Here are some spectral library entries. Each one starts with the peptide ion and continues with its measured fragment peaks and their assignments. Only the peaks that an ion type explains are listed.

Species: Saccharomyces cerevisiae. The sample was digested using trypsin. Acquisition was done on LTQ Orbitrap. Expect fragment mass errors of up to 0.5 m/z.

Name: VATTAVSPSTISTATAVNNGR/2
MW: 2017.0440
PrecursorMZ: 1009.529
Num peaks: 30
444.34 4 b5
460.36 19 y4
525.36 11 b6-H2O
543.36 7 b6
559.37 18 y5
612.45 9 b7-H2O or y6-H2O
630.43 16 y6 or b7
731.46 25 y7
802.58 13 y8
823.49 3 y17(2+)
903.51 7 y9
915.54 3 b10
990.50 57 y10
991.59 30 y10+i
1028.58 5 b11
1103.62 10 y11
1198.61 4 b13-H2O
1204.70 6 y12
1287.62 6 b14
1291.76 4 y13
1370.64 11 b15-H2O or y14-H2O
1388.70 100 y14
1389.71 15 y14+i
1457.82 4 y15-H2O
1459.86 8 b16
1475.74 91 y15
1476.83 19 y15+i
1540.78 8 b17-H2O
1541.74 3 b17-H2O+i
1574.86 18 y16
Certainty: almost certain, 99%

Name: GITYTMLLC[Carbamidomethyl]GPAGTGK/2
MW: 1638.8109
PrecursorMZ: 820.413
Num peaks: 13
487.25 45 y10(2+)
530.50 35 y6
569.34 35 y7-H2O
587.45 100 y7
684.96 25 y13(2+)
729.34 34 y8-H2O
747.54 84 y8
860.53 58 y9
893.41 33 b8
1035.60 32 b9-H2O
1053.36 80 b9
1205.56 22 y12
1278.61 34 b12
Certainty: almost certain, 99%

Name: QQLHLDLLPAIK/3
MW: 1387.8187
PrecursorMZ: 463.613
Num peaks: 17
359.39 28 b6-H2O(2+)
410.20 9 y4-H2O
415.87 25 b7-H2O(2+)
428.08 100 y4
429.22 7 y4+i
441.62 26 y8(2+)
457.75 41 parent-H2O(3+)
472.45 10 b8-H2O(2+)
489.27 21 b4-H2O
510.22 4 y9(2+)
541.42 5 y5
556.40 8 b10-H2O(2+)
566.87 12 y10(2+)
654.44 12 y6
655.64 4 y6+i
769.58 10 y7
770.59 4 y7+i
Certainty: almost certain, 99%